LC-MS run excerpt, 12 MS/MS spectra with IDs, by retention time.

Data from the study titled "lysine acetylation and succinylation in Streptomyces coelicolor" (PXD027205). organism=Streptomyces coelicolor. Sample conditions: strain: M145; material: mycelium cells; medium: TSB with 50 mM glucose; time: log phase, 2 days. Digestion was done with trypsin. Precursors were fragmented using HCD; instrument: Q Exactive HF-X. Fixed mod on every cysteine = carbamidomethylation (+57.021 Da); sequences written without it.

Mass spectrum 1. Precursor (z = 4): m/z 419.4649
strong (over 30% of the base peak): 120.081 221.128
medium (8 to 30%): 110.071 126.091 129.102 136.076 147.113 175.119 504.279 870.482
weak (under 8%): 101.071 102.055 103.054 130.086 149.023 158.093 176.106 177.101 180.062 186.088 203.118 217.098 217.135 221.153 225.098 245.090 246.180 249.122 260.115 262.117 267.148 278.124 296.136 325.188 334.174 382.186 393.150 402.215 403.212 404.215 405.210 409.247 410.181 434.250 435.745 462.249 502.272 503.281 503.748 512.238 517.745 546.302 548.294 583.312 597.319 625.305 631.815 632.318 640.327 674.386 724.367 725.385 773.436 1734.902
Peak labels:
147.113 y1 +K
246.180 y2 +V
409.247 y3 +Y
546.302 y4 +H
773.436 y6 +GK[Acetyl]
870.482 y7 +P
435.745 y7 2+
504.279 y8 2+ +H
583.312 y10 2+ +AS
640.327 y11 2+ +N
249.122 b2 +TF
129.102 y1-H2O
130.086 y1-NH3
631.815 y11-NH3 2+
221.128 a2
158.093 internal-NA-CO
186.088 internal-NA
225.098 internal-SH
262.117 internal-FN
278.124 internal-ASH-H2O
296.136 internal-ASH
325.188 internal-PGK[Acetyl]
410.181 internal-NASH
462.249 internal-HPGK[Acetyl]
625.305 internal-PGK[Acetyl]HY
110.071 immonium H
120.081 immonium F
126.091 immonium K(ac)-NH3
136.076 immonium Y
632.318 y11-NH3 2+ M+1
Rank 1: TFFNASHPGK[Acetyl]HYVK, 0.99
Modified residues: acetylation on K10 | Formula: C79H111N21O20

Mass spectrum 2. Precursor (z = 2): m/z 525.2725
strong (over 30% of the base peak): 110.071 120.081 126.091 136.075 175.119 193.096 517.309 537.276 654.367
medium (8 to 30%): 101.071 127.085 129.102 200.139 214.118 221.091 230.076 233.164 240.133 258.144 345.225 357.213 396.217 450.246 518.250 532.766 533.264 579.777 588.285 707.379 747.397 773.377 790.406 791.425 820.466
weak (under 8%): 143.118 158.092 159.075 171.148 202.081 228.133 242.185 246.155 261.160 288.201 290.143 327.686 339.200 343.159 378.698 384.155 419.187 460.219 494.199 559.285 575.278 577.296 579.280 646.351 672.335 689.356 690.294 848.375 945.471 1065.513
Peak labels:
175.119 y1 +R
450.246 y4 +GAF
537.276 y5 +S
707.379 y6 +K[Acetyl]
820.466 y7 +L
230.076 b2 +ND
343.159 b3 +L
158.092 y1-NH3
202.081 a2
120.081 immonium F
126.091 immonium K(ac)-NH3
143.118 immonium K(ac)
Rank 1: NDLK[Acetyl]SGAFR, 0.99
Modified residues: acetylation on K4 | Formula: C45H72N14O15

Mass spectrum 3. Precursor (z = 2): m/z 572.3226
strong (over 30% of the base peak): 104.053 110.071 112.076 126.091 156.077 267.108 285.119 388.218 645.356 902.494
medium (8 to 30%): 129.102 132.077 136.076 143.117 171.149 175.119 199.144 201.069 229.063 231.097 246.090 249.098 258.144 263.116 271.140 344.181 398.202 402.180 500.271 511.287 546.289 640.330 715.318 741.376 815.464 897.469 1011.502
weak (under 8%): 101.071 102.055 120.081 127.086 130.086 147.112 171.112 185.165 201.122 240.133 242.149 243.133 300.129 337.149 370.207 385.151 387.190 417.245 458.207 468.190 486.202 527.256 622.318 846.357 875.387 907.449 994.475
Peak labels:
175.119 y1 +R
417.245 y3 +IE
546.289 y4 +E
645.356 y5 +V
815.464 y6 +K[Acetyl]
902.494 y7 +S
242.149 b3 +AGI
101.071 a2
102.055 immonium E
126.091 immonium K(ac)-NH3
143.117 immonium K(ac)
Rank 1: AGISK[Acetyl]VEIER, 0.90
Modified residues: acetylation on K5 | Formula: C49H86N14O17

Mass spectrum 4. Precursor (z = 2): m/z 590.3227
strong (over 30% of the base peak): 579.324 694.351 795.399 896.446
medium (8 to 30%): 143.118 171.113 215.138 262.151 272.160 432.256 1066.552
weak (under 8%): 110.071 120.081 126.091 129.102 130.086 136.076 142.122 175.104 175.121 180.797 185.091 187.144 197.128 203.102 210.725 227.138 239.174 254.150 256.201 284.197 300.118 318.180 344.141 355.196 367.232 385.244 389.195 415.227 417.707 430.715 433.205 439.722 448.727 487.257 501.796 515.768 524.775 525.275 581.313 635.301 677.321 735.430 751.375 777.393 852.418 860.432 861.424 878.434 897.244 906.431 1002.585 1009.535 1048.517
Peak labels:
175.121 y1 +R
262.151 y2 +S
432.256 y3 +K[Acetyl]
579.324 y4 +F
694.351 y5 +D
795.399 y6 +T
896.446 y7 +T
448.727 y7 2+
1009.535 y8 +I
1066.552 y9 +G
171.113 b2 +LG
284.197 b3 +I
385.244 b4 +T
415.227 y3-NH3
677.321 y5-NH3
777.393 y6-H2O
389.195 y6-H2O 2+
878.434 y7-H2O
439.722 y7-H2O 2+
524.775 y9-H2O 2+
367.232 b4-H2O
143.118 a2
256.201 a3
581.313 precursor-H2O 2+
185.091 internal-TT-H2O
187.144 internal-IT-CO
197.128 internal-IT-H2O
203.102 internal-TT
215.138 internal-IT
254.150 internal-GIT-H2O
272.160 internal-GIT
318.180 internal-FK[Acetyl]
433.205 internal-DFK[Acetyl]
120.081 immonium F
126.091 immonium K(ac)-NH3
525.275 y9-H2O 2+ M+1
Rank 1: LGITTDFK[Acetyl]SR, 0.99
Modified residues: acetylation on K8 | Formula: C52H86N14O17

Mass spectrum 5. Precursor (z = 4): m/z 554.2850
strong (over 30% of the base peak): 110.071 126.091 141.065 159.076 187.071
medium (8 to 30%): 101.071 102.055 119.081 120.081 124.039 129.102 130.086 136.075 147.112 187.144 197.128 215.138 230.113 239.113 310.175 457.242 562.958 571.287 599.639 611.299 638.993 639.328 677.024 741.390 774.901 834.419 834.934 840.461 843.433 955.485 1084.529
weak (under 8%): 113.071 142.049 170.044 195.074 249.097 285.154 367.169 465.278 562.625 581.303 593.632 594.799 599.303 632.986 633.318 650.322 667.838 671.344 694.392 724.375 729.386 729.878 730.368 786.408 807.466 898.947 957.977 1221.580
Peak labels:
147.112 y1 +K
310.175 y2 +Y
457.242 y3 +F
571.287 y4 +N
741.390 y5 +K[Acetyl]
840.461 y6 +V
955.485 y7 +D
1084.529 y8 +E
1221.580 y9 +H
611.299 y9 2+
667.838 y10 2+ +L
724.375 y11 2+ +L
774.901 y12 2+ +T
843.433 y13 2+ +H
562.625 y13 3+
957.977 y15 2+ +TQ
638.993 y15 3+
187.071 b2 +GE
129.102 y1-H2O
130.086 y1-NH3
898.947 y14-NH3 2+
159.076 a2
187.144 internal-IT-CO
197.128 internal-IT-H2O
215.138 internal-IT
230.113 internal-TQ
239.113 internal-HT
285.154 internal-K[Acetyl]N
367.169 internal-TQH
465.278 internal-HTLL
101.071 immonium Q
102.055 immonium E
110.071 immonium H
120.081 immonium F
126.091 immonium K(ac)-NH3
136.075 immonium Y
639.328 y15 3+ M+1
Rank 1: GEITQHTLLHEDVK[Acetyl]NFYK, 0.99
Modified residues: acetylation on K14 | Formula: C100H152N26O31

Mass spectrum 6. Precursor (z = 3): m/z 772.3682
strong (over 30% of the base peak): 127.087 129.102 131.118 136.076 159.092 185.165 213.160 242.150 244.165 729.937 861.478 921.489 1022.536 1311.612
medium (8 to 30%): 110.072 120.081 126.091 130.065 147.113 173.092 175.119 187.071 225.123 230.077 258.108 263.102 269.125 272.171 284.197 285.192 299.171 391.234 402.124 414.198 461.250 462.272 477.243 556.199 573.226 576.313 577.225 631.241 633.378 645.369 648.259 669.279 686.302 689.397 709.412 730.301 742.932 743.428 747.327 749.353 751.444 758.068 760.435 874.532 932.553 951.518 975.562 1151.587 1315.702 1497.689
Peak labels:
175.119 y1 +R
709.412 y5
921.489 y7 +PD
461.250 y7 2+
1022.536 y8 +T
1151.587 y9 +E
1311.612 y10 +C
1497.689 y11 +W
749.353 y11 2+
242.150 b2 +LQ
299.171 b3 +G
225.123 b2-NH3
258.108 internal-DAA
110.072 immonium H
126.091 immonium K(ac)-NH3
136.076 immonium Y
159.092 immonium W
Rank 1: LQGVDAAYWCETPDK[Acetyl]NHLR, 0.99
Modified residues: acetylation on K15 | Formula: C101H151N29O32S

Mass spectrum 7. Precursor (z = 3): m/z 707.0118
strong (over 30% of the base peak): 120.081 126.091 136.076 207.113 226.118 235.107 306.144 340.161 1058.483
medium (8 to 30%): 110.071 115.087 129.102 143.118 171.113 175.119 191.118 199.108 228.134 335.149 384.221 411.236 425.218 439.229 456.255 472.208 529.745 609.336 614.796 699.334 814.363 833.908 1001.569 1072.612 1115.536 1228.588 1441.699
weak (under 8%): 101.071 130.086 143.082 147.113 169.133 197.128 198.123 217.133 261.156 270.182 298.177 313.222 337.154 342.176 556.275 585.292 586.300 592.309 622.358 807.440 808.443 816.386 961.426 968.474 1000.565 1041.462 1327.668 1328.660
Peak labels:
175.119 y1 +R
335.149 y2 +C
472.208 y3 +H
585.292 y4 +I
699.334 y5 +N
814.363 y6 +D
961.426 y7 +F
1058.483 y8 +P
529.745 y8 2+
1228.588 y9 +K[Acetyl]
614.796 y9 2+
1327.668 y10 +V
1441.699 y11 +N
833.908 y13 2+ +PQ
235.107 b2 +YA
306.144 b3 +A
1041.462 y8-NH3
207.113 a2
115.087 internal-AA-CO
143.082 internal-AA
198.123 internal-PQ-CO
226.118 internal-PQ
228.134 internal-NI
270.182 internal-VK[Acetyl]
340.161 internal-PQN
342.176 internal-QNV
384.221 internal-NVK[Acetyl]
439.229 internal-PQNV
609.336 internal-PQNVK[Acetyl]
101.071 immonium Q
110.071 immonium H
120.081 immonium F
126.091 immonium K(ac)-NH3
136.076 immonium Y
143.118 immonium K(ac)
1328.660 y10 M+1
Rank 1: YAAFPQNVK[Acetyl]PFDNIHCR, 0.99
Modified residues: acetylation on K9 | Formula: C96H139N27O26S

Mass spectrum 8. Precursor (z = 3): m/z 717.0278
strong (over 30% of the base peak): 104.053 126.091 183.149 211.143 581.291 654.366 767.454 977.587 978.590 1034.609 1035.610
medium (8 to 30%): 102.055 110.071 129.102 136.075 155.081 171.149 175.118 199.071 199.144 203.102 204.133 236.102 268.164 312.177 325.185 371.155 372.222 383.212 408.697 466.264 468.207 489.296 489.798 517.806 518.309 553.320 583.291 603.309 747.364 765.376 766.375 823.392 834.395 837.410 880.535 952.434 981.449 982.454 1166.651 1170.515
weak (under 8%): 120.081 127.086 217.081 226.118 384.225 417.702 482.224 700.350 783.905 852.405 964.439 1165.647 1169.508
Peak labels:
204.133 y2 +GK
372.222 y4 +PA
603.309 y7 +GSS
766.375 y8 +Y
823.392 y9 +G
952.434 y10 +E
199.144 b2 +VV
700.350 b7
129.102 y1-H2O
468.207 y10-NH3 2+
765.376 b14-NH3 2+
171.149 a2
102.055 immonium E
126.091 immonium K(ac)-NH3
136.075 immonium Y
Rank 1: VVEGTDVVDK[Acetyl]IEGYGSSPAGK, 0.90
Modified residues: acetylation on K10 | Formula: C93H149N23O35

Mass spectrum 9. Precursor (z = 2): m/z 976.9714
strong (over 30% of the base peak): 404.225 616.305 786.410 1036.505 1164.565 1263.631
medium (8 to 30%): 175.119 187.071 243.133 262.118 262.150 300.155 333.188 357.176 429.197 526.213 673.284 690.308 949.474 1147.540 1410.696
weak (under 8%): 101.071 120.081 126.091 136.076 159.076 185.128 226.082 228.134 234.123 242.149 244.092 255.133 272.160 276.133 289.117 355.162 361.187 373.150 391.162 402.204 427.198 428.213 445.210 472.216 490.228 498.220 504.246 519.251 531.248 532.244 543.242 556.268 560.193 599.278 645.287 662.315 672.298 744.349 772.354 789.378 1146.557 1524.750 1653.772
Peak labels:
175.119 y1 +R
262.150 y2 +S
333.188 y3 +A
404.225 y4 +A
519.251 y5 +D
616.305 y6 +P
786.410 y7 +K[Acetyl]
949.474 y8 +Y
1036.505 y9 +S
1164.565 y10 +Q
1263.631 y11 +V
1410.696 y12 +F
1524.750 y13 +N
1653.772 y14 +E
187.071 b2 +DA
300.155 b3 +L
429.197 b4 +E
543.242 b5 +N
690.308 b6 +F
789.378 b7 +V
599.278 y6-NH3
1146.557 y10-H2O
1147.540 y10-NH3
526.213 b5-NH3
672.298 b6-H2O
673.284 b6-NH3
772.354 b7-NH3
159.076 a2
272.160 a3
662.315 a6
185.128 internal-AL
226.082 internal-EN-H2O
228.134 internal-VQ
234.123 internal-NF-CO
243.133 internal-LE
244.092 internal-EN
262.118 internal-NF
355.162 internal-PDAA
357.176 internal-LEN
361.187 internal-NFV
373.150 internal-ENF-H2O
391.162 internal-ENF
428.213 internal-ALEN
490.228 internal-ENFV
504.246 internal-LENF
101.071 immonium Q
120.081 immonium F
126.091 immonium K(ac)-NH3
136.076 immonium Y
Rank 1: DALENFVQSYK[Acetyl]PDAASR, 0.99
Modified residues: acetylation on K11 | Formula: C85H129N23O30

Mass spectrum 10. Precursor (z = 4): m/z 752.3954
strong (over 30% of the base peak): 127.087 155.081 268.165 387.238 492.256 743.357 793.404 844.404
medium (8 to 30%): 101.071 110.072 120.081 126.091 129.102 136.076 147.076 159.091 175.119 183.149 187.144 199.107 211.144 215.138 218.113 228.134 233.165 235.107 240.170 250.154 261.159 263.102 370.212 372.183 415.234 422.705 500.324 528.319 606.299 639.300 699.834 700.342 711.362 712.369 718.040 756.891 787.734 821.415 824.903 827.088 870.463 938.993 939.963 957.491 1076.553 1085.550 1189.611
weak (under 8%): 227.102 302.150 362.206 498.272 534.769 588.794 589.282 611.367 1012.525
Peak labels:
175.119 y1 +R
492.256 y4 +PGY
606.299 y5 +N
743.357 y6 +H
372.183 y6 2+
844.404 y7 +T
422.705 y7 2+
957.491 y8 +L
1085.550 y9 +Q
870.463 y16 2+
938.993 y17 2+ +H
1012.525 y18 2+ +F
1076.553 y20 2+ +GA
718.040 y20 3+
1189.611 y22 2+ +PE
793.404 y22 3+
827.088 y23 3+ +T
155.081 b2 +GP
268.165 b3 +L
415.234 b4 +F
528.319 b5 +L
534.769 y9-NH3 2+
250.154 b3-H2O
127.087 a2
240.170 a3
387.238 a4
500.324 a5
183.149 internal-PL-CO
187.144 internal-LT-CO
199.107 internal-TP
211.144 internal-PL
215.138 internal-LT
227.102 internal-PE
228.134 internal-GK[Acetyl]
233.165 internal-LF-CO
261.159 internal-LF
362.206 internal-FLT
101.071 immonium Q
110.072 immonium H
120.081 immonium F
126.091 immonium K(ac)-NH3
136.076 immonium Y
Rank 1: GPLFLTPEGAFHGK[Acetyl]LAGSVQLTHNPGYR, 0.99
Modified residues: acetylation on K14 | Formula: C138H208N38O38

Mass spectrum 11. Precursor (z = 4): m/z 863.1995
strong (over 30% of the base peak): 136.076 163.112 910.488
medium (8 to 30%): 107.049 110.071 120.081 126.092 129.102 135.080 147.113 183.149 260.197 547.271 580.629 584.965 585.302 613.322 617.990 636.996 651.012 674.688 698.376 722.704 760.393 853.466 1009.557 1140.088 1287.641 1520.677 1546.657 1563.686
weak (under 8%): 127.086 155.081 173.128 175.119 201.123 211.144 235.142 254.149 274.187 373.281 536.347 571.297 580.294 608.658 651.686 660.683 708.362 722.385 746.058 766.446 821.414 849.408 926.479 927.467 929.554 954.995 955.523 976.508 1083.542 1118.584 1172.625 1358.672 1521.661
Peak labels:
147.113 y1 +K
260.197 y2 +I
373.281 y3 +I
536.347 y4 +Y
853.466 y7 +STE
910.488 y8 +G
1009.557 y9 +V
1172.625 y10 +Y
1287.641 y11 +D
1358.672 y12 +A
211.144 b2 +IP
929.554 b9
129.102 y1-H2O
183.149 a2
254.149 internal-PGV
110.071 immonium H
126.092 immonium K(ac)-NH3
136.076 immonium Y
Rank 1: IPGVNVLVHPECK[Acetyl]HEVVAAADYVGSTEYIIK, 0.90
Modified residues: acetylation on K13 | Formula: C156H245N39O47S

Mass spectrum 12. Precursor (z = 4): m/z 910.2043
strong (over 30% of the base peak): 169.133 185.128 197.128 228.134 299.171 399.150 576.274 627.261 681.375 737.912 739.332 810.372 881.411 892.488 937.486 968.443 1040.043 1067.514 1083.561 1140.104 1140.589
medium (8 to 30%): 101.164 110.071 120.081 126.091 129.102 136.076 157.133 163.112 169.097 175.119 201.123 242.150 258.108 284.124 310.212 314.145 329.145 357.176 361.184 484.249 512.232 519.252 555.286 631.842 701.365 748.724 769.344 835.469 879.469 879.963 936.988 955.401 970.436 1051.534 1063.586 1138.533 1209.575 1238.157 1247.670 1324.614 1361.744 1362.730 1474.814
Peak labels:
175.119 y1 +R
361.184 y3 +GE
519.252 y5 +SA
576.274 y6 +G
739.332 y7 +Y
810.372 y8 +A
881.411 y9 +A
968.443 y10 +S
1067.514 y11 +V
1138.533 y12 +A
1209.575 y13 +A
1324.614 y14 +D
228.134 b2 +VQ
299.171 b3 +A
631.842 b12 2+
1361.744 b13 +V
681.375 b13 2+
1474.814 b14 +L
737.912 b14 2+
879.469 b17 2+ +PDA
936.988 b18 2+ +D
157.133 internal-AL-CO
185.128 internal-AL
242.150 internal-AK[Acetyl]
258.108 internal-DAA
284.124 internal-PDA
310.212 internal-VLP
329.145 internal-DAAA
357.176 internal-DAAV
399.150 internal-PDAD
512.232 internal-PDADL
627.261 internal-PDADLD
110.071 immonium H
126.091 immonium K(ac)-NH3
136.076 immonium Y
879.963 b17 2+ M+1
937.486 b18 2+ M+1
Rank 1: VQALGGAK[Acetyl]NHMLVLPDADLDAAADAAVSAAYGSAGER, 0.99
Modified residues: acetylation on K8 | Formula: C155H249N45O54S